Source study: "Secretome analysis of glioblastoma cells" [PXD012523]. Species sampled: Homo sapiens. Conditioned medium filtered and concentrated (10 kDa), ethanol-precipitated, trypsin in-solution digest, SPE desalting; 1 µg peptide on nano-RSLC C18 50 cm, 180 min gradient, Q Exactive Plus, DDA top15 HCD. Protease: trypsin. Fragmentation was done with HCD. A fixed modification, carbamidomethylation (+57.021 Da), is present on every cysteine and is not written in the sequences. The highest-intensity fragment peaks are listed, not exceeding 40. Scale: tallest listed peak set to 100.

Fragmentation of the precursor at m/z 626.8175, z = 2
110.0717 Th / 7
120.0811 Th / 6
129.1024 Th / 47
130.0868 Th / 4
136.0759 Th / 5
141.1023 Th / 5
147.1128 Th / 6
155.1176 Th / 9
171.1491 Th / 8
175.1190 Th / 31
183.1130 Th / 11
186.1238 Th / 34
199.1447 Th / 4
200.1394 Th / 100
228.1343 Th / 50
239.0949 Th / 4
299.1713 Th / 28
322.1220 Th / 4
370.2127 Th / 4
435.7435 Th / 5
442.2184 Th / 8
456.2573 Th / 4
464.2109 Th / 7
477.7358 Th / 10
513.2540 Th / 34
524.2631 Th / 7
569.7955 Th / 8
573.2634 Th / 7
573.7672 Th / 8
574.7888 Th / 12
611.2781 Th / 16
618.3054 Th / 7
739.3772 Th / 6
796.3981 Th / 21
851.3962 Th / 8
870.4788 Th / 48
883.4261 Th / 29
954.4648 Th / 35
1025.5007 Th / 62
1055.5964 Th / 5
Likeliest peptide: NIAASGKFSSDR 0.99
PTMs: none
Calculated monoisotopic mass: 1251.6208 Da
Mass error: -0.3 ppm
Matched intensity: 69%
Cleavages seen: 9 of 11
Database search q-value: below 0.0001
Protein match: Glycogen phosphorylase, liver form (PYGL, P06737)
Position in protein: 805-816
Organism: Homo sapiens
Precursor neutral mass: 1251.620 Da
Order taken from the database: S9-D11
Interpreted peaks:
- 175.1190: y1
- 464.2109: y4
- 611.2781: y5
- 739.3772: y6
- 796.3981: y7
- 883.4261: y8
- 442.2184: y8++
- 954.4648: y9
- 477.7358: y9++
- 1025.5007: y10
- 513.2540: y10++
- 569.7955: y11++
- 228.1343: b2
- 299.1713: b3
- 370.2127: b4
- 200.1394: a2
- 618.3054: prec-NH3++
- 186.1238: internal GK
- 120.0811: immonium F